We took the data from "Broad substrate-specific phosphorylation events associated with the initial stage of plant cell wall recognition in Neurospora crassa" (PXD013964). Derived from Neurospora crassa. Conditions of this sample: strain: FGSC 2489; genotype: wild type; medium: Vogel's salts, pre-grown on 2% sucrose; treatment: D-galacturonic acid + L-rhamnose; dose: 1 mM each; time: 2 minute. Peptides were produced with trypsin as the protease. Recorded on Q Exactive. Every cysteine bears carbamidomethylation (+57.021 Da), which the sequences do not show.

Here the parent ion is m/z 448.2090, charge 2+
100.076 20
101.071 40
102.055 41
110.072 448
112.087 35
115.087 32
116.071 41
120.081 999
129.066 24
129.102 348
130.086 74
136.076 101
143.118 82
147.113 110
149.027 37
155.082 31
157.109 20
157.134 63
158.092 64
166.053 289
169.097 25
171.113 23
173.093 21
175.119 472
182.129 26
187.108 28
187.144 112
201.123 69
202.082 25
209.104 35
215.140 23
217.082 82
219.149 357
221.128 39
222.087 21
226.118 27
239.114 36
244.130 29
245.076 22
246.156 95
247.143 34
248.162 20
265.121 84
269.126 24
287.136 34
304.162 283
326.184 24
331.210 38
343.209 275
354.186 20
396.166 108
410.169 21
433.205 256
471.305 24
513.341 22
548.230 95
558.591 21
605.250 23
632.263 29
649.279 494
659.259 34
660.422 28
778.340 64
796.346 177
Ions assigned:
175.12	y1 +R
304.16	y2 +E
433.21	y3 +E
548.23	y4 +D
649.28	y5 +T
796.35	y6 +F
247.14	b2 +VF
157.11	y1-18
158.09	y1-17
287.14	y2-17
778.34	y6-18
219.15	a2
217.08	internal TD
245.08	internal DE
102.06	imm E
112.09	imm R-17
120.08	imm F
Match: VFTDEER 99%
Mods: none
Calculated mass: 894.4083 Da
Precursor mass error: -5.4 ppm
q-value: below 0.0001
Protein: HAD-superfamily hydrolase (cut-1, V5IM63)
Position in protein: 304-310
Protein's organism: Neurospora crassa
Neutral mass: 894.403 Da
Residues the ladder does not order: none